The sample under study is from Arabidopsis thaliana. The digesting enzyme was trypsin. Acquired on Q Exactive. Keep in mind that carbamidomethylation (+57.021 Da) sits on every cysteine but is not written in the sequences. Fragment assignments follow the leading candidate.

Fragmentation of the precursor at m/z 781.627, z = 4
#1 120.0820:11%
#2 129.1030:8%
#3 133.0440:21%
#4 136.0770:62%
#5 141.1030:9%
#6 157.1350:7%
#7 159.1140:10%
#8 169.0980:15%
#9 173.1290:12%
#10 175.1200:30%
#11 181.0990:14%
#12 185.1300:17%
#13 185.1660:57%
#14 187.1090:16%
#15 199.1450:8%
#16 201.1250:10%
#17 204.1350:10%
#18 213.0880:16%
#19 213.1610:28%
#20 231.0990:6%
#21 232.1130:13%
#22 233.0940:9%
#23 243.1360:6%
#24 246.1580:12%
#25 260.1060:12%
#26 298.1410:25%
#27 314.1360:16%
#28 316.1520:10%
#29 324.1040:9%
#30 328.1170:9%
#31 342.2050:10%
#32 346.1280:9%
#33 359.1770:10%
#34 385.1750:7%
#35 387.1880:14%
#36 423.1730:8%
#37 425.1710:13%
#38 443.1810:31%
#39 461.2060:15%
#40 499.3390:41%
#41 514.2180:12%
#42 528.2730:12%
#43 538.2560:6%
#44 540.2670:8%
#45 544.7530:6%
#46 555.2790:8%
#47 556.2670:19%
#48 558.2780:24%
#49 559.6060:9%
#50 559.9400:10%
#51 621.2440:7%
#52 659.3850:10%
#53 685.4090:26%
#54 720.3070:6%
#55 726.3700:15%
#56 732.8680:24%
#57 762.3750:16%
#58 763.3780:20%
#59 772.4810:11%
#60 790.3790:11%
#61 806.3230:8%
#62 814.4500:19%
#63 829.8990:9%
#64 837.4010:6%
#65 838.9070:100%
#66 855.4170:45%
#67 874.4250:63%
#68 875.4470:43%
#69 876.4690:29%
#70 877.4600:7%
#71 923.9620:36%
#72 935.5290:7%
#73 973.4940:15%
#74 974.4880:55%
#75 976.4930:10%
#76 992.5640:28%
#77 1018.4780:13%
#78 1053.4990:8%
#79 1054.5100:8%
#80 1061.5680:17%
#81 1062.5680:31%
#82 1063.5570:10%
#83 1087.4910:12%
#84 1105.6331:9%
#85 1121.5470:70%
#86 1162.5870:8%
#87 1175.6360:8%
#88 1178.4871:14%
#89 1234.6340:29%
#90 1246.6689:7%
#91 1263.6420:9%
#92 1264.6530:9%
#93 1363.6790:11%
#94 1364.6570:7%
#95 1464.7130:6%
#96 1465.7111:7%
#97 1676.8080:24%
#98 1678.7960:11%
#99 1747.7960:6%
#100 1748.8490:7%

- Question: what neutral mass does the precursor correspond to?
  M = (m/z − 1.00728) × 4 = 3122.479 Da.

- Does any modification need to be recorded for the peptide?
  Modifications to report: none.

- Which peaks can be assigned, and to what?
  175.1200 y1 | 499.3390 y4 | 685.4090 y6 | 814.4500 y7 | 974.4880 y8 | 1121.5470 y9 | 1234.6340 y10 | 1363.6790 y11 | 1464.7130 y12 | 732.8680 y12^2 | 790.3790 y13^2 | 1676.8080 y14 | 838.9070 y14^2 | 559.6060 y14^3 | 874.4250 y15^2 | 923.9620 y16^2 | 973.4940 y17^2 | 1053.4990 y18^2 | 213.1610 b2 | 342.2050 b3 | 558.2780 b5 | 726.3700 b7 | 855.4170 b8 | 1018.4780 b9 | 829.8990 y14-H2O^2 | 540.2670 b5-H2O | 837.4010 b8-H2O | 185.1660 a2 | 141.1030 PA-CO internal | 169.0980 PA internal | 199.1450 VV internal | 213.0880 DP internal | 231.0990 ET internal | 232.1130 CV-CO internal | 243.1360 IE internal | 260.1060 CV internal | 298.1410 PAE internal | 314.1360 TDP internal | 324.1040 YC internal | 328.1170 ETD-H2O internal | 346.1280 ETD internal | 359.1770 CVV internal | 385.1750 TDPA internal | 423.1730 YCV internal | 443.1810 ETDP internal | 461.2060 PAEY internal | 556.2670 PDTEI internal | 720.3070 PAEYCV internal | 120.0820 imm. F | 133.0440 imm. C(cam) | 136.0770 imm. Y | 559.9400 y14^3 iso1 | 1465.7111 y12 iso1

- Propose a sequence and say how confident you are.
  VIETDPAEYCVVAPDTEIFCEGEPVKR [99%]

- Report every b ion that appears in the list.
  b2, b3, b5, b7, b8 and b9.

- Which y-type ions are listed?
  y1, y4, y6, y7, y8, y9, y10, y11, y12, y13, y14, y15, y16, y17 and y18.